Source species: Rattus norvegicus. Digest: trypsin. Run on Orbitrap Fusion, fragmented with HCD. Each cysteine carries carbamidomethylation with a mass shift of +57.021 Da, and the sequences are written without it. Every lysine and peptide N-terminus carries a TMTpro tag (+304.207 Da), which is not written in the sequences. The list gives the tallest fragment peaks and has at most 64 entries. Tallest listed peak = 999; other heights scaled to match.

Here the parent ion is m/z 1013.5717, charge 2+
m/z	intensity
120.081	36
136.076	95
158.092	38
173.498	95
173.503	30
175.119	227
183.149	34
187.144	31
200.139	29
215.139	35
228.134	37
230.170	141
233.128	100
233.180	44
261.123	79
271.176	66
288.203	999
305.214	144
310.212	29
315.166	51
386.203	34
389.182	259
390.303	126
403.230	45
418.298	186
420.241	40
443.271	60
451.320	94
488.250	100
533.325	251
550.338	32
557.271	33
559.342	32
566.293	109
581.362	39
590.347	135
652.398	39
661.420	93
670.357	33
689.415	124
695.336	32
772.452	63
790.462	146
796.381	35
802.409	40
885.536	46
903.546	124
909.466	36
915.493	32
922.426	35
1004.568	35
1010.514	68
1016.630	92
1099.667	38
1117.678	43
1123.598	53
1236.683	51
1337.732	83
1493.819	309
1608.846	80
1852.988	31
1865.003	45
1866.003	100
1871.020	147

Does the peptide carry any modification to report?
No, none to report.

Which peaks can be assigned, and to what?
136.076 (Y immonium); 158.092 (y1-NH3+); 175.119 (y1+); 187.144 (int. TL-CO); 215.139 (int. TL); 271.176 (y2-NH3+); 288.203 (y2+); 305.214 (tag ion); 386.203 (y3-NH3+); 390.303 (a1+); 403.230 (y3+); 418.298 (b1+); 533.325 (b2+); 566.293 (y4+); 590.347 (b3+); 661.420 (a4+); 689.415 (b4+); 695.336 (y5+); 772.452 (b5-H2O+); 790.462 (b5+); 796.381 (y6+); 885.536 (b6-H2O+); 903.546 (b6+); 909.466 (y7+); 1004.568 (prec-H2O++); 1010.514 (y8+); 1016.630 (b7+); 1099.667 (b8-H2O+); 1117.678 (b8+); 1123.598 (y9+); 1236.683 (y10+); 1337.732 (y11+); 1493.819 (y13+); 1608.846 (y14+)

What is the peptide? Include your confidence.
LDGVTLLTLTEYDLR
Reliability: confident

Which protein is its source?
Sphingomyelin synthase-related protein 1 (Samd8, Q641X0), residues 102 to 116.

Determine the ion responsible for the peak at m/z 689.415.
m/z 689.415 = b4+; the first 4 residues (LDGV), charge 1+.